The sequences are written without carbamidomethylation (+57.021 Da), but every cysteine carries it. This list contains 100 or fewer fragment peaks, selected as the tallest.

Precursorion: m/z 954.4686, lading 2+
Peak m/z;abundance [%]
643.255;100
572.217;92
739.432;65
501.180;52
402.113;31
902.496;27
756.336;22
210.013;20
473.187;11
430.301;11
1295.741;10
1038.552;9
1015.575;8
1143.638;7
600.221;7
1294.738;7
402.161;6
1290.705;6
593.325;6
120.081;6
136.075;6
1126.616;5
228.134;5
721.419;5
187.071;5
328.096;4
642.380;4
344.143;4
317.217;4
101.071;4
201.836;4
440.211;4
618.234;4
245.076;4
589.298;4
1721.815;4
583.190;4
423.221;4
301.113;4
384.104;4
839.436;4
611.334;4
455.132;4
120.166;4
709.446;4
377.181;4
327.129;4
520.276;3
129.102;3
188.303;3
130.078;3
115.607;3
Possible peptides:
1. DTGENTFQIYPPDIGIK (confidence 0.99)
Modified residues: none | Calculated monoisotopic mass: 1906.9313 Da | Error: -4.5 ppm | Bonds covered: 8 of 16 | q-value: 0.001 | Protein: Endothelin-converting enzyme homolog (LOC116293442, A0A6P8HLW9) | Precursor neutral mass: 1906.923 Da | Order not fixed by the main ion series: D1-T6, P12-D13, G15-K17
Fragment annotation: [(739.432, "y(7)"), (902.496, "y(8)"), (430.301, "y(4)"), (1015.575, "y(9)"), (1143.638, "y(10)"), (600.221, "b(6)-H2O"), (402.161, "int TGEN"), (1290.705, "y(11)"), (593.325, "int PPDIGI"), (120.081, "imm(F)"), (136.075, "imm(Y)"), (1126.616, "y(10)-NH3"), (721.419, "y(7)-H2O"), (642.380, "y(6)"), (317.217, "y(3)"), (101.071, "imm(Q)"), (618.234, "b(6)"), (423.221, "int PPDI"), (301.113, "int GEN"), (377.181, "int TFQ"), (129.102, "y(1)-H2O")]

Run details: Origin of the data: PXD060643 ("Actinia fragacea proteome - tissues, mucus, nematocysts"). The sample analysed here came from Actinia fragacea. Enzyme: trypsin. MS used: Q Exactive HF.